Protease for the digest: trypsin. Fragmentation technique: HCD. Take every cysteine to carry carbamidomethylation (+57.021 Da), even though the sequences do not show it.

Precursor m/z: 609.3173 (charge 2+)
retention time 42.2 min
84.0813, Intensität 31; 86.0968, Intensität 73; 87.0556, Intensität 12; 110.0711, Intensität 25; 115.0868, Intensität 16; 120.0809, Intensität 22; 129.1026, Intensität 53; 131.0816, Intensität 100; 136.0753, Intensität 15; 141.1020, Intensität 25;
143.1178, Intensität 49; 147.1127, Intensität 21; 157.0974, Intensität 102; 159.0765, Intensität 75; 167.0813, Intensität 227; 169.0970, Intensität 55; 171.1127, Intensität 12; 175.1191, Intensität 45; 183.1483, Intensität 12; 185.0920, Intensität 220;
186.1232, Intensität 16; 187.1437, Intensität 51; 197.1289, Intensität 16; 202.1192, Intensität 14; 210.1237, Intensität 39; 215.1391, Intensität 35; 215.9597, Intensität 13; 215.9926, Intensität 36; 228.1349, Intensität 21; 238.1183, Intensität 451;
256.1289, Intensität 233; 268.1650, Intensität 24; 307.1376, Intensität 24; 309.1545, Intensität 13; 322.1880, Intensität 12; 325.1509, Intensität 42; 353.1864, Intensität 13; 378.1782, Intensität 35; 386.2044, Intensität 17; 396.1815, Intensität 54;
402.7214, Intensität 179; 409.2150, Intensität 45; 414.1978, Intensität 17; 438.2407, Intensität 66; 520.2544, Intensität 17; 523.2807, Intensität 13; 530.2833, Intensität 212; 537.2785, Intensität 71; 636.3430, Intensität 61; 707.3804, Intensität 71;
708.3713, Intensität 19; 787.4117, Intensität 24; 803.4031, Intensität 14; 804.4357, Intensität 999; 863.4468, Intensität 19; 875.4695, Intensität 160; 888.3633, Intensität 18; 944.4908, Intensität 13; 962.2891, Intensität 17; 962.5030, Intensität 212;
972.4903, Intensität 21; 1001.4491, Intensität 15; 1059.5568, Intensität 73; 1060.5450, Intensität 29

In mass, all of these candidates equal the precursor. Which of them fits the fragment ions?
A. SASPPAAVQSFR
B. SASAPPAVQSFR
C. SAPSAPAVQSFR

SAPSAPAVQSFR, labeled C.

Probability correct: 99%
Marked peaks:
imm F 120.0809
a2 131.0816
internal AP-CO 141.1020
internal AV-CO 143.1178
internal PS-CO 157.0974
b2 159.0765
internal PS-H2O 167.0813
internal AP 169.0970
internal AV 171.1127
y1 175.1191
internal PS 185.0920
a3 228.1349
b3-H2O 238.1183
b3 256.1289
internal PAV 268.1650
y2 322.1880
b4-H2O 325.1509
a5 386.2044
y7²⁺ 402.7214
y3 409.2150
b5 414.1978
y8²⁺ 438.2407
y4-NH3 520.2544
y10²⁺ 530.2833
y4 537.2785
y5 636.3430
y6 707.3804
y7-NH3 787.4117
y7 804.4357
y8 875.4695
y9-H2O 944.4908
y9 962.5030
y10 1059.5568